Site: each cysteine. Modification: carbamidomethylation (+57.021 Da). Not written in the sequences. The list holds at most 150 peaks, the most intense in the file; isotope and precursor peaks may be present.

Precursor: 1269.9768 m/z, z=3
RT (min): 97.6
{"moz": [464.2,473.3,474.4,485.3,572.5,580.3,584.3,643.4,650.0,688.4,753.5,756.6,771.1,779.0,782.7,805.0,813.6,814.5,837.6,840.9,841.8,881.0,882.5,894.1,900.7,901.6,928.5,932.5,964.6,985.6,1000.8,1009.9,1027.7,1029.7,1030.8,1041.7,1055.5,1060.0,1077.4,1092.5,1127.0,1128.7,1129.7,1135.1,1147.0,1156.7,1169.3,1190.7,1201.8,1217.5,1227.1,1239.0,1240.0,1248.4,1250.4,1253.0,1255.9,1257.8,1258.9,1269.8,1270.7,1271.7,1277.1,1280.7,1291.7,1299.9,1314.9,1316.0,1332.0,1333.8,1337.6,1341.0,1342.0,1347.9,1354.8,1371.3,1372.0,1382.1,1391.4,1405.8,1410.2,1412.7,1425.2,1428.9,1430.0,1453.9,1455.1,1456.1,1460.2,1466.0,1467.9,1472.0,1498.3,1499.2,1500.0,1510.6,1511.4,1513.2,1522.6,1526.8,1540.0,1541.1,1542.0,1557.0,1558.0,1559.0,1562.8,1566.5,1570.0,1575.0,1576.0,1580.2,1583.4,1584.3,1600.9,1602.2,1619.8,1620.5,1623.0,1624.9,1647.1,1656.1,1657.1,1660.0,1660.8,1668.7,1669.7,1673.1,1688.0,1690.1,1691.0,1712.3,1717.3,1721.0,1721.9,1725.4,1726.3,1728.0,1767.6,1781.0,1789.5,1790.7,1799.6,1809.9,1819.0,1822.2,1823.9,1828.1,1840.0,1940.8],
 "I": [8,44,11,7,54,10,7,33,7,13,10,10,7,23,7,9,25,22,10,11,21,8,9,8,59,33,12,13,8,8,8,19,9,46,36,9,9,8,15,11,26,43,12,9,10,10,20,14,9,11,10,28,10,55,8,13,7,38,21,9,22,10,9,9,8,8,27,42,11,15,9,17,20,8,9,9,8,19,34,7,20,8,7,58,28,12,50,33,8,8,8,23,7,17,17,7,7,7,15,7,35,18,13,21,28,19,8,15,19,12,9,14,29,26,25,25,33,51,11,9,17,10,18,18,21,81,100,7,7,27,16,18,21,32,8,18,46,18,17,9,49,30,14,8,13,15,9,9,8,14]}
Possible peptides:
* RIVPYVLSVDDLTSMMCTAVQNGEVESGLAVLQGR (0.99)
Chemical formula: C162H271N45O54S3
Calculated mass: 3806.9005 Da
Precursor mass error: +2.1 ppm
Explained intensity: 35%
Bonds covered: 17 of 34
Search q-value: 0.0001
Protein match: Uncharacterized protein (Tb08.30K1.710, Q57TT3)
Location: 422-456
Taxon: Trypanosoma brucei
Residues the ladder does not order: R1-V9, D11-T13, S14-C17, G23-E24, L32-R35
Fragment annotation: 473.3 y4+, 572.5 y5+, 643.4 y6+, 756.6 y7+, 813.6 y8+, 900.7 y9+, 1029.7 y10+, 1128.7 y11+, 1314.9 y13+, 1428.9 y14+, 1557.0 y15+, 779.0 y15++, 1656.1 y16+, 1828.1 y18+, 1169.3 y22++, 1333.8 y25++, 1391.4 y26++, 1027.7 b9+, 1472.0 b13+, 1041.7 b18++, 1077.4 b19++, 1190.7 b21++, 1341.0 b24++, 1455.1 b26++, 1498.3 b27++, 1526.8 b28++, 1583.4 b29++, 1668.7 b31++, 985.6 y19-H2O++, 1453.9 b13-H2O+, 1673.1 b15-NH3+, 1257.8 y12+ or b11+, 474.4 y4+ iso1, 901.6 y9+ iso1, 1030.8 y10+ iso1, 1129.7 y11+ iso1, 1430.0 y14+ iso1

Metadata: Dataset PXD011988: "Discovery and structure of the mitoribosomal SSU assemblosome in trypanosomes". This one is from Trypanosoma brucei brucei TREU927. Sample conditions: strain: TREU927; material: affinity-purified mitoribosomal small subunit assembly intermediate. Protein cleavage by trypsin. Which instrument? LTQ Orbitrap Elite. Fragment m/z values are accurate only to about 0.5.